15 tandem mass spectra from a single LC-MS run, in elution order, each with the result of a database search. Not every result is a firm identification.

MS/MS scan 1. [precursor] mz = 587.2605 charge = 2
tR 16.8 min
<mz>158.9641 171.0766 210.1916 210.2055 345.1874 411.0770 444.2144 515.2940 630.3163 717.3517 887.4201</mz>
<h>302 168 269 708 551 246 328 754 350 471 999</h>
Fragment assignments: none made
Suggested sequence: none found

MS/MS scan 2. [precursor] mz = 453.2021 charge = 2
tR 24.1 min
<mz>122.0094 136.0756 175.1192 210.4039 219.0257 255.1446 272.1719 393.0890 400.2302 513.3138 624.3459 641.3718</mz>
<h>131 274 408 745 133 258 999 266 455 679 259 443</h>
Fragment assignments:
- 175.1192: y1
- 272.1719: y2
- 400.2302: y3
- 513.3138: y4
- 641.3718: y5
- 393.0890: b3
- 255.1446: y2-NH3
- 624.3459: y5-NH3
- 122.0094: a1
Suggested sequence: C(+45.99)DQLQPR
Match confidence: almost certain, 99%
Other candidates: none

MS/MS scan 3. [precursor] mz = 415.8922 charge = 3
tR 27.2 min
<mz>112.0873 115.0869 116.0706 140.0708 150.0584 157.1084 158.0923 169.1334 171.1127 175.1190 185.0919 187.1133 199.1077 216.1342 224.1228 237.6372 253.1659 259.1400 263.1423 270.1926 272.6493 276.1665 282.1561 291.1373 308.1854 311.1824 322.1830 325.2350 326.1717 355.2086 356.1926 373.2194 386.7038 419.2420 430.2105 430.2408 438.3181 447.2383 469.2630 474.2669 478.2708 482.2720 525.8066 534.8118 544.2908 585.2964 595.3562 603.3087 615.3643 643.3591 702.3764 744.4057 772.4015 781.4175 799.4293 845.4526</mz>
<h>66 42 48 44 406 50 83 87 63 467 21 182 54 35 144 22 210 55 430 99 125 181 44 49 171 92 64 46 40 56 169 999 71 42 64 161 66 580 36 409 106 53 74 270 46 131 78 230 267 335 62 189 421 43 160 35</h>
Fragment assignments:
- 175.1190: y1
- 474.2669: y4
- 237.6372: y4(2+)
- 603.3087: y5
- 702.3764: y6
- 544.2908: b5
- 272.6493: b5(2+)
- 643.3591: b6
- 322.1830: b6(2+)
- 772.4015: b7
- 386.7038: b7(2+)
- 157.1084: y1-H2O
- 158.0923: y1-NH3
- 585.2964: y5-H2O
- 615.3643: a6
- 744.4057: a7
- 112.0873: immonium R-NH3
Suggested sequence: MQGKVVEIGER
Match confidence: highly likely, 90%
Other candidates: none

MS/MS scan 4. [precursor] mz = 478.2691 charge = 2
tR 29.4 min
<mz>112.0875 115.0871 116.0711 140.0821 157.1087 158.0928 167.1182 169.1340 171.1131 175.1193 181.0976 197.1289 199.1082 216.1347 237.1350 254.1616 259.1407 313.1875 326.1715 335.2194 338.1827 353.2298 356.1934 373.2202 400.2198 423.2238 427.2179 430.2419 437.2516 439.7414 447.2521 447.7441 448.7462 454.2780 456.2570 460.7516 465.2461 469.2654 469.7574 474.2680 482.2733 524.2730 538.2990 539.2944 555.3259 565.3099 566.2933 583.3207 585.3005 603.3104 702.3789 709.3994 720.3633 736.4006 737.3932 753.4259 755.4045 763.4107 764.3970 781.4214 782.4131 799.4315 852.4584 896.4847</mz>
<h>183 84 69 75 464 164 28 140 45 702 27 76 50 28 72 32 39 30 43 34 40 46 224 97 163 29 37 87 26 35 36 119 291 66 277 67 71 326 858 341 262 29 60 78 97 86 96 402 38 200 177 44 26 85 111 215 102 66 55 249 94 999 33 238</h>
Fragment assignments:
- 175.1193: y1
- 373.2202: y3
- 702.3789: y6
- 799.4315: y7
- 400.2198: y7(2+)
- 254.1616: b2
- 454.2780: b4
- 583.3207: b5
- 781.4214: b7
- 157.1087: y1-H2O
- 158.0928: y1-NH3
- 259.1407: y2-NH3
- 356.1934: y3-NH3
- 782.4131: y7-NH3
- 237.1350: b2-NH3
- 437.2516: b4-NH3
- 565.3099: b5-H2O
- 566.2933: b5-NH3
- 763.4107: b7-H2O
- 764.3970: b7-NH3
- 555.3259: a5
- 753.4259: a7
- 469.2654: parent-H2O(2+)
- 469.7574: parent-NH3(2+)
- 171.1131: internal-PT-CO
- 181.0976: internal-PT-H2O
- 199.1082: internal-PT
- 427.2179: internal-PLSE
- 524.2730: internal-PLSEP
- 112.0875: immonium R-NH3
Suggested sequence: RPLSEPTR
Match confidence: more likely than not, 70%
Other candidates: none

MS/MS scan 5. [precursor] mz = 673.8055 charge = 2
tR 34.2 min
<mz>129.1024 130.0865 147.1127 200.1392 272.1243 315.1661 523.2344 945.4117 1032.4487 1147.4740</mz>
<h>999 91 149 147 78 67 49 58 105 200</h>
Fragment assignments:
- 147.1127: y1
- 523.2344: y4
- 945.4117: y8
- 1032.4487: y9
- 1147.4740: y10
- 200.1392: b2
- 315.1661: b3
- 129.1024: y1-H2O
- 130.0865: y1-NH3
- 272.1243: b6-NH3(2+)
Suggested sequence: AKDSGTYTC(+45.99)NIK
Match confidence: highly likely, 90%
Other candidates: none

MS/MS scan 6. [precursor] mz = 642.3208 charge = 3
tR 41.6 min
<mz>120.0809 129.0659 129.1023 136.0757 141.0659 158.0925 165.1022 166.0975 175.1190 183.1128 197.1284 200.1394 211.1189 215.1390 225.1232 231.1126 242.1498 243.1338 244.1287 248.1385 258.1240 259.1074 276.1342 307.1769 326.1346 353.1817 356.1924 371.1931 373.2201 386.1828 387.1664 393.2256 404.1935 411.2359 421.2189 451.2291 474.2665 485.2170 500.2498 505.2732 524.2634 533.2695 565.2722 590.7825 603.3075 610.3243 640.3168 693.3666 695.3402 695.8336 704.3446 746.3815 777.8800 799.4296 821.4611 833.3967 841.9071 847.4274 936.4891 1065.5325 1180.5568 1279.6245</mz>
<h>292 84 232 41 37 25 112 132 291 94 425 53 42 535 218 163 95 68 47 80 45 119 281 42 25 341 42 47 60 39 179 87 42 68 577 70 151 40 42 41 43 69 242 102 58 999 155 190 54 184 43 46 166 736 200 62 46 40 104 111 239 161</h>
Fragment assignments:
- 175.1190: y1
- 451.2291: y3
- 565.2722: y4
- 693.3666: y5
- 821.4611: y6
- 411.2359: y6(2+)
- 936.4891: y7
- 1065.5325: y8
- 533.2695: y8(2+)
- 1180.5568: y9
- 590.7825: y9(2+)
- 1279.6245: y10
- 640.3168: y10(2+)
- 704.3446: y11(2+)
- 777.8800: y12(2+)
- 841.9071: y13(2+)
- 243.1338: b2
- 371.1931: b3
- 158.0925: y1-NH3
- 524.2634: y8-H2O(2+)
- 695.3402: y11-H2O(2+)
- 695.8336: y11-NH3(2+)
- 833.3967: y13-NH3(2+)
- 225.1232: b2-H2O
- 353.1817: b3-H2O
- 500.2498: b4-H2O
- 215.1390: a2
- 242.1498: internal-LQ
- 244.1287: internal-DK
- 248.1385: internal-QF-CO
- 276.1342: internal-QF
- 404.1935: internal-QFQ
- 120.0809: immonium F
Suggested sequence: ELQFQVDEDKKNFER
Match confidence: almost certain, 99%
Other candidates: none

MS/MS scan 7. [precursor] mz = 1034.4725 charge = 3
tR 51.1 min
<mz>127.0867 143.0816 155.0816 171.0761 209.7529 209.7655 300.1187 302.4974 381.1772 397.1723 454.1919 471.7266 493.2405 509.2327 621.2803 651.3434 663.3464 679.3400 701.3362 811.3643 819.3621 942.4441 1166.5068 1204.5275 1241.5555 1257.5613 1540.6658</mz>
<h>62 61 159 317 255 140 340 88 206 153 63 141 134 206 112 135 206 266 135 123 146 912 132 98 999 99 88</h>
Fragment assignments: none made
Suggested sequence: none found

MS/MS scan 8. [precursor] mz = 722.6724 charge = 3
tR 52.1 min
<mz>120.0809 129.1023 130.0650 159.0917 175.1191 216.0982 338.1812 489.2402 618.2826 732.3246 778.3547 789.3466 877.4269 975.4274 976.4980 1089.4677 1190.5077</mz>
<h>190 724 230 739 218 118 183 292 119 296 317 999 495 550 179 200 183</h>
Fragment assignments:
- 175.1191: y1
- 489.2402: y4
- 618.2826: y5
- 732.3246: y6
- 789.3466: y7
- 975.4274: y8
- 1089.4677: y9
- 1190.5077: y10
- 778.3547: b8
- 877.4269: b9
- 976.4980: b10
- 216.0982: internal-TN
- 159.0917: immonium W
Suggested sequence: KVVGC(+45.99)SSAVVTNWGNEEQGR
Match confidence: almost certain, 99%
Other candidates: none

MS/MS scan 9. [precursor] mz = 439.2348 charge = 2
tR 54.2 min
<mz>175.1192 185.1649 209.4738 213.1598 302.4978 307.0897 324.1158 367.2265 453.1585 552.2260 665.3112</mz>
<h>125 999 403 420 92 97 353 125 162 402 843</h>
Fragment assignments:
- 175.1192: y1
- 324.1158: y2
- 453.1585: y3
- 552.2260: y4
- 665.3112: y5
- 213.1598: b2
- 307.0897: y2-NH3
- 185.1649: a2
Suggested sequence: LVIVEC(+45.99)R
Match confidence: almost certain, 99%
Other candidates: none

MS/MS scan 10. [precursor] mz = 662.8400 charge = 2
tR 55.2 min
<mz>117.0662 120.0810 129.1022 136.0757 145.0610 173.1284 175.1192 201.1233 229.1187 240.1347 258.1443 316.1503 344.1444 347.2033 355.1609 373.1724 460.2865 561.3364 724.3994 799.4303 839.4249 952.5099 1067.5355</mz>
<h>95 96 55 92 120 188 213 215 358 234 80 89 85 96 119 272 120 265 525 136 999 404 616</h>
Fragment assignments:
- 175.1192: y1
- 347.2033: y3
- 460.2865: y4
- 561.3364: y5
- 724.3994: y6
- 839.4249: y7
- 952.5099: y8
- 1067.5355: y9
- 145.0610: b2
- 258.1443: b3
- 373.1724: b4
- 240.1347: b3-H2O
- 355.1609: b4-H2O
- 117.0662: a2
- 173.1284: internal-SI-CO
- 201.1233: internal-SI
- 229.1187: internal-ID
- 316.1503: internal-SID
- 344.1444: internal-DID
- 136.0757: immonium Y
Suggested sequence: GSIDIDYTLATR
Match confidence: almost certain, 99%
Other candidates: none

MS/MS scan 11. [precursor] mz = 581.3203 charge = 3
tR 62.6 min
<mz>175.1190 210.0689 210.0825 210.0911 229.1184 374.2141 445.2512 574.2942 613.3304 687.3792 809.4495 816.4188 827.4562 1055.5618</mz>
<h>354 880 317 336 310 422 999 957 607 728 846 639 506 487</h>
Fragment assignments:
- 175.1190: y1
- 374.2141: y3
- 445.2512: y4
- 574.2942: y5
- 687.3792: y6
- 816.4188: y7
- 613.3304: b5
- 827.4562: b7
- 809.4495: b7-H2O
- 229.1184: internal-ID
Suggested sequence: VRIDEITVELEAAQR
Match confidence: almost certain, 99%
Other candidates: none

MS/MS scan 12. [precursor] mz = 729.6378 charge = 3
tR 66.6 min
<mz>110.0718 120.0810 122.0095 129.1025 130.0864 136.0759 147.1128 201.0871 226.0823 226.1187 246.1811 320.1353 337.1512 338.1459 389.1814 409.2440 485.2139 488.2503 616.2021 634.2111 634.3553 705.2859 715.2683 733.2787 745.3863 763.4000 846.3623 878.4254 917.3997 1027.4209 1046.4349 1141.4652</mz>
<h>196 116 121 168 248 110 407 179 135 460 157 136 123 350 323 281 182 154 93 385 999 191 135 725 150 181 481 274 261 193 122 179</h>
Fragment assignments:
- 147.1128: y1
- 246.1811: y2
- 409.2440: y3
- 634.3553: y5
- 763.4000: y6
- 878.4254: y7
- 1027.4209: y8
- 1141.4652: y9
- 201.0871: b2
- 338.1459: b3
- 485.2139: b4
- 634.2111: b5
- 733.2787: b6
- 846.3623: b7
- 917.3997: b8
- 1046.4349: b9
- 129.1025: y1-H2O
- 130.0864: y1-NH3
- 745.3863: y6-H2O
- 320.1353: b3-H2O
- 616.2021: b5-H2O
- 715.2683: b6-H2O
- 705.2859: a6
- 226.1187: internal-PQ
- 389.1814: internal-PQY
- 488.2503: internal-PQYV
- 110.0718: immonium H
- 120.0810: immonium F
- 136.0759: immonium Y
Suggested sequence: EAHFC(+45.99)VLAENC(+45.99)DEPQYVK
Match confidence: almost certain, 99%
Other candidates: none

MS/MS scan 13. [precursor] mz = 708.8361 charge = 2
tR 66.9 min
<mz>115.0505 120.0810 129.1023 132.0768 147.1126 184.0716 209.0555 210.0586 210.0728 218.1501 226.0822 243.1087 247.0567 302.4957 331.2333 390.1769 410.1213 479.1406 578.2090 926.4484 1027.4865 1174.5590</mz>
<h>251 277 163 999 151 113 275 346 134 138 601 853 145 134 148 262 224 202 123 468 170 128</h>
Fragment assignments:
- 147.1126: y1
- 218.1501: y2
- 331.2333: y3
- 926.4484: y8
- 1027.4865: y9
- 1174.5590: y10
- 243.1087: b2
- 390.1769: b3
- 129.1023: y1-H2O
- 226.0822: b2-NH3
- 247.0567: internal-PC(+45.99)
- 410.1213: internal-PC(+45.99)Y
- 120.0810: immonium F
Suggested sequence: NQFTPC(+45.99)YSVLAK
Match confidence: almost certain, 99%
Other candidates: none

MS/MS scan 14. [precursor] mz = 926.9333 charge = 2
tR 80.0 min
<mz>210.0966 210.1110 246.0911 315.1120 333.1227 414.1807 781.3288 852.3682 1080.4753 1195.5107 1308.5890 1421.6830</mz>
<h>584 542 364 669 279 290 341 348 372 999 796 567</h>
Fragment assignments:
- 781.3288: y7
- 852.3682: y8
- 1080.4753: y10
- 1195.5107: y11
- 1421.6830: y13
- 246.0911: b2
- 333.1227: b3
- 1308.5890: b12
- 315.1120: b3-H2O
- 414.1807: b4-H2O
Suggested sequence: MNSVLIDDLASC(+45.99)ATPTR
Match confidence: almost certain, 99%
Other candidates: none

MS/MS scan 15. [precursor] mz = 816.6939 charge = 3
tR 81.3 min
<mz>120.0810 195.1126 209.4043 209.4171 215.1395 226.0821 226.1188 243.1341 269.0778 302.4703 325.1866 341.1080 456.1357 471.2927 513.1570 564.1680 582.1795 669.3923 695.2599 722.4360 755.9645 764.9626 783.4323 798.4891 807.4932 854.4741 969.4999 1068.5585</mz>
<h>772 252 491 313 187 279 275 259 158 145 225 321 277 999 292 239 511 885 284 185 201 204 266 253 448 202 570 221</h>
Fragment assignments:
- 471.2927: y4
- 669.3923: y6
- 783.4323: y7
- 854.4741: y8
- 969.4999: y9
- 1068.5585: y10
- 226.0821: b2
- 341.1080: b3
- 456.1357: b4
- 513.1570: b5
- 582.1795: b6-H2O
- 695.2599: b7-H2O
- 215.1395: internal-LE-CO
- 226.1188: internal-PQ
- 243.1341: internal-LE
- 325.1866: internal-PQV
- 120.0810: immonium F
Suggested sequence: (-17.03)-QNDDGSLELEC(+45.99)FVDANPTPQVK
Match confidence: highly likely, 90%
Other candidates: none

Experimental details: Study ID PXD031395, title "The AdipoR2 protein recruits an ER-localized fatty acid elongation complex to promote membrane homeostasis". Species listed for the study: Caenorhabditis elegans and Homo sapiens. Recorded for this sample: material: whole worms; extract: anti-HA immunoprecipitate; method: Q Exactive HF, HCD. The protease used was trypsin. The data were collected using HCD fragmentation.